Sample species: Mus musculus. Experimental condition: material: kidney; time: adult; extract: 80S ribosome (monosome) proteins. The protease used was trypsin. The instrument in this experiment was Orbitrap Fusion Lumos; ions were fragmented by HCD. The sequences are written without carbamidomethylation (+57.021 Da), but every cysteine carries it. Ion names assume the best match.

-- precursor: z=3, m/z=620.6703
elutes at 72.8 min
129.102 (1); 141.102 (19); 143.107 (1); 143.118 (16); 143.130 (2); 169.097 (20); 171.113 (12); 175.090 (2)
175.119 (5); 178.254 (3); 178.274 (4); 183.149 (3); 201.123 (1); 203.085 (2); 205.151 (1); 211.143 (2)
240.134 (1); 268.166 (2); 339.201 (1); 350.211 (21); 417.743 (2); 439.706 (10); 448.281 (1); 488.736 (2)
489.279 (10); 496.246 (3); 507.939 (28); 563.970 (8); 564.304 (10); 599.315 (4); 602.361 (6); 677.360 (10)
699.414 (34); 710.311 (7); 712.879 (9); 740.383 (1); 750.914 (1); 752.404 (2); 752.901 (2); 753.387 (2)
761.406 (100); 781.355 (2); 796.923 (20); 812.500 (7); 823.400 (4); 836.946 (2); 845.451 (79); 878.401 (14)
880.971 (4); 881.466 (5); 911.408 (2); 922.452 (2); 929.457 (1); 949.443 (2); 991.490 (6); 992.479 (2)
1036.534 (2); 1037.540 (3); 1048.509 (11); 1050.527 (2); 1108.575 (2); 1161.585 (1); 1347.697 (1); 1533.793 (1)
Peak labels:
AP-CO internal 141.102
a2 143.118
AP internal 169.097
b2 171.113
y1 175.119
IP-CO internal 183.149
IS internal 201.123
IP internal 211.143
APA internal 240.134
b3 268.166
b4 339.201
y6^2 350.211
y4 489.279
y16^3 563.970
y16^3 M+1 564.304
y10^2 599.315
y5 602.361
y12^2 677.360
y6 699.414
y13^2 712.879
y14-H2O^2 752.404
y14-H2O^2 M+1 752.901
y14^2 761.406
y15^2 796.923
y7 812.500
y16^2 845.451
y17^2 880.971
y17^2 M+1 881.466
b11 1048.509
b12 1161.585
Sequence: VAPAPAGVFTDIPISNIR + a sodium ion in place of a proton (+21.982 Da) (site open) - 0.90
Protein: Dihydrolipoyllysine-residue acetyltransferase component of pyruvate dehydrogenase complex, mitochondrial (Dlat, Q8BMF4); Residues: 407-424